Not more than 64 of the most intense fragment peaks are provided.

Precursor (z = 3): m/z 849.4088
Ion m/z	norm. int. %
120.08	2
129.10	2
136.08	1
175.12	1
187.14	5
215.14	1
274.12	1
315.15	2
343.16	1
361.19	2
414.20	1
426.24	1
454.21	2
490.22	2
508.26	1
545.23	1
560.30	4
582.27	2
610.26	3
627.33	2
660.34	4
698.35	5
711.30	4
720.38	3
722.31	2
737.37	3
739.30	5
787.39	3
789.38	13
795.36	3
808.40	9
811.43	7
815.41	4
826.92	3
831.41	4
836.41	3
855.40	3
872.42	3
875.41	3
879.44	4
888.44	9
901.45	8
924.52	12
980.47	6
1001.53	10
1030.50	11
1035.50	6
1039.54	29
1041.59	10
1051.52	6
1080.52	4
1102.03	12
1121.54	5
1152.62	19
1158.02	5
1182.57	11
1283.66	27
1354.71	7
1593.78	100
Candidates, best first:
- TLEGAADTGHPWQFFVEAVEGER, 99%
Mods: none
Calculated mass: 2545.1874 Da
Precursor error: +6.8 ppm
Share of listed intensity explained: 41%
Observed mass: 2545.205 Da
Order taken from the database: T1-L2, G4-H10, P11-Q13, A18-V19, G21-E22
Annotation: 175.12 [y1+], 361.19 [y3+], 490.22 [y4+], 660.34 [y6+], 789.38 [y7+], 888.44 [y8+], 1035.50 [y9+], 1182.57 [y10+], 1593.78 [y13+], 1102.03 [y20++], 215.14 [b2+], 1158.02 [y21-NH3++], 187.14 [a2+], 120.08 [imm(F)]
Further peaks fit a co-eluting peptide: GADVAMLDLLSTSFTR [z=2] - 343.16 [b4+], 414.20 [b5+], 698.35 [y6+], 924.52 [y8+], 1039.54 [y9+], 1283.66 [y11+], 1354.71 [y12+]

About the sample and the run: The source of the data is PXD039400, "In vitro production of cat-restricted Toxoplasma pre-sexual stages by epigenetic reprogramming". Species in the dataset: Homo sapiens and Toxoplasma gondii RH. Proteins were cut into peptides with trypsin. The instrument in this experiment was Q Exactive HF.